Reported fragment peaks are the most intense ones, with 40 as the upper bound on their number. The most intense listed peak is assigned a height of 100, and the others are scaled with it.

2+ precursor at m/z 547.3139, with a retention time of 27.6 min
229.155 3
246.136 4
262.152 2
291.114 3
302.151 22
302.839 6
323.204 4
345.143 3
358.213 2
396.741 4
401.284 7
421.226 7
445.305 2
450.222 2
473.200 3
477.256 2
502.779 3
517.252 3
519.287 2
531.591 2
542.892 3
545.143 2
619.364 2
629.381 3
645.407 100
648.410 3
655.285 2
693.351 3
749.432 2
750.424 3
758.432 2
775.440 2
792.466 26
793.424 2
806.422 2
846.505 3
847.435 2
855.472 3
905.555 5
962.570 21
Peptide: MGLFPFLIR - 99%
Modified residues: none
Chemical formula: C54H84N12O10S
Error: -2.0 ppm
Intensity explained: 71%
Cleavages seen: 6 of 8
Measured neutral mass: 1092.613 Da
Interpreted peaks:
b(3): 302.151
y(5)^2+: 323.204
y(6)^2+: 396.741
y(3): 401.284
y(5): 645.407
b(6): 693.351
y(6)-NH3: 775.440
y(6): 792.466
b(7): 806.422
y(7): 905.555
y(8): 962.570

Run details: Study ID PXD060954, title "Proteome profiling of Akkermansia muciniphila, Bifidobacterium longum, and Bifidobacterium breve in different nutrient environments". Material from Akkermansia muciniphila ATCC BAA-835 was analysed. The study asks how glycans shape growth and protein expression of Akkermansia muciniphila, Bifidobacterium breve and Bifidobacterium longum in monoculture and pairwise co-culture. Cultures were grown anaerobically for 24 h in BHI base medium alone or with glucose + N-acetylglucosamine, mucin or arabinoxylan, with three biological replicates each, and analysed by label-free proteomics. Conditions of this sample: strain: ATCC BAA-835; treatment: monoculture; medium: BHI base medium; material: cell pellet; time: 24 h. For digestion, trypsin was used. Measured on timsTOF Pro.